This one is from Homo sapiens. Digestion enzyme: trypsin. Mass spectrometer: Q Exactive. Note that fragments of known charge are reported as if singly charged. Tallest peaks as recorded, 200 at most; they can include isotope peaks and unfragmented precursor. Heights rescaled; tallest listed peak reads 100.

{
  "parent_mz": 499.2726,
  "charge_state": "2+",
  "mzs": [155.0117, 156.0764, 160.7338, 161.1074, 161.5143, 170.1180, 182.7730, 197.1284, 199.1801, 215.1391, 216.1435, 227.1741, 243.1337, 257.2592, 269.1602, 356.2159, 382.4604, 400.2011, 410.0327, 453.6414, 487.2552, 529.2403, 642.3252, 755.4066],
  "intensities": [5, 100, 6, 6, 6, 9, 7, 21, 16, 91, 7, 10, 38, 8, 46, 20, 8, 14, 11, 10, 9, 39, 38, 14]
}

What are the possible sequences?
EILLEMIH
Confidence: 99%
Lower-ranked matches: none in contention

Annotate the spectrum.
156.08: y(1), 199.18: internal-IL-28, 215.14: a(2), 216.14: a(2) iso1, 227.17: internal-IL, 243.13: b(2), 269.16: y(2), 356.22: b(3), 400.20: y(3), 487.26: internal-LLEM, 529.24: y(4), 642.33: y(5), 755.41: y(6)

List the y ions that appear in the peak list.
y1, y2, y3, y4, y5 and y6.